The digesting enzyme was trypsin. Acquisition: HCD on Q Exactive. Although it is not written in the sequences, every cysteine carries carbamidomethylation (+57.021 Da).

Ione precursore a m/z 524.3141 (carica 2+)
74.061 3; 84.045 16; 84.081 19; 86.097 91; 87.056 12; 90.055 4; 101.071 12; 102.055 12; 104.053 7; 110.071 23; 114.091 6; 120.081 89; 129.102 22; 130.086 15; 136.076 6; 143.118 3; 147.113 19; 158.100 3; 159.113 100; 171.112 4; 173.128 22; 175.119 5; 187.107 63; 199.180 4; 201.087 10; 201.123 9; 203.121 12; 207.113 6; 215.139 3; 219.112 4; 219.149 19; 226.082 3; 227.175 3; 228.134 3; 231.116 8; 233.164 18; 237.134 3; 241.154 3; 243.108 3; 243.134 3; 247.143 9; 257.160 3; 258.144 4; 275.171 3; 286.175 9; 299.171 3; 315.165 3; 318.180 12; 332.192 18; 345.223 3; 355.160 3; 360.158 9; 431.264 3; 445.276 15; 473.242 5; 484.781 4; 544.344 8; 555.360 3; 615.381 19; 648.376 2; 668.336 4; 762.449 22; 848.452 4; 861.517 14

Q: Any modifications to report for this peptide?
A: No, none.

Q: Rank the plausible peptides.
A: SVVFAVLGQK
Confidence: 0.99

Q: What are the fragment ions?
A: a2 (159.11), immonium L/I (86.10), immonium F (120.08), b2 (187.11), y1-H2O (129.10), y7 (762.45), y6 (615.38), immonium K-NH3 (84.08), internal VF-CO (219.15), y1 (147.11), y3 (332.19), immonium Q-NH3 (84.05), y4 (445.28), y1-NH3 (130.09), y8 (861.52), immonium Q (101.07), internal VFA (318.18), internal VF (247.14), b3 (286.18), y5 (544.34), internal FA (219.11), y2-NH3 (258.14), internal AV (171.11), y2 (275.17), internal AV-CO (143.12), y2-H2O (257.16), internal LGQ (299.17), y3-NH3 (315.17), y8²⁺ (431.26)

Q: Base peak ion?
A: The peak at m/z 159.113 is the ion a2, which here means the first 2 residues (SV), charge 1+, minus CO.

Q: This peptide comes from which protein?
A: M18 family aminopeptidase (lap, B5Y7J5, Coprothermobacter proteolyticus), residues 76 to 85.

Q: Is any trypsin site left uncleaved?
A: The peptide contains none.